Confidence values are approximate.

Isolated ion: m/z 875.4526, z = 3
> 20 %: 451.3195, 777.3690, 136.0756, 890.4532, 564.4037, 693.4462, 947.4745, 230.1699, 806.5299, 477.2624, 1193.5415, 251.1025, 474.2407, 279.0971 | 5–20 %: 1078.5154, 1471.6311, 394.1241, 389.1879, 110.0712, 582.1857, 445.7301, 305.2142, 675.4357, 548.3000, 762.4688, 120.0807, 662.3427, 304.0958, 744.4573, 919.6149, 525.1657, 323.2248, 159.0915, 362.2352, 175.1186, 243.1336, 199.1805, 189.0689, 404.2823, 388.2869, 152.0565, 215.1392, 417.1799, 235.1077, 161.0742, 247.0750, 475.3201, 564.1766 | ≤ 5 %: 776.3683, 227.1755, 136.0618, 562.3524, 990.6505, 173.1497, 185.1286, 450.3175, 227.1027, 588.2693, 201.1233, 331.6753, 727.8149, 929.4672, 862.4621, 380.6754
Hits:
  (+304.21)-GN(+0.98)ANDIGMDYDYALLELK(+304.21) (99%)
Matched intensity: 77%
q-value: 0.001
Taxon: Homo sapiens
Assigned peaks: 451.3195 is y1; 564.4037 is y2; 693.4462 is y3; 806.5299 is y4; 919.6149 is y5; 990.6505 is y6; 362.2352 is b1; 477.2624 is b2; 548.3000 is b3; 662.3427 is b4; 777.3690 is b5; 890.4532 is b6; 947.4745 is b7; 1078.5154 is b8; 1193.5415 is b9; 1471.6311 is b11; 675.4357 is y3-H2O; 929.4672 is b7-H2O; 862.4621 is a6; 161.0742 is internal GM-CO; 185.1286 is internal AL; 189.0689 is internal GM; 199.1805 is internal LL-CO; 215.1392 is internal LE-CO; 227.1755 is internal LL; 235.1077 is internal YA; 243.1336 is internal LE; 247.0750 is internal MD; 251.1025 is internal DY-CO; 279.0971 is internal DY; 304.0958 is internal GMD; 394.1241 is internal DYD; 417.1799 is internal DIGM; 525.1657 is internal MDYD; 136.0756 is immonium Y; 305.2142 is whole tag

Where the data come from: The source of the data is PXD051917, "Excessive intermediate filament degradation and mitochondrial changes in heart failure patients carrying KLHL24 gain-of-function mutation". In terms of species, the sample is from Homo sapiens. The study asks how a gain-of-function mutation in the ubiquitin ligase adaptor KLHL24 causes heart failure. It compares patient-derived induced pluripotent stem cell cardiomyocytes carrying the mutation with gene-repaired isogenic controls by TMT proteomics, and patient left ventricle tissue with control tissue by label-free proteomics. The protease here was trypsin. Acquired on Orbitrap Exploris 480 with HCD.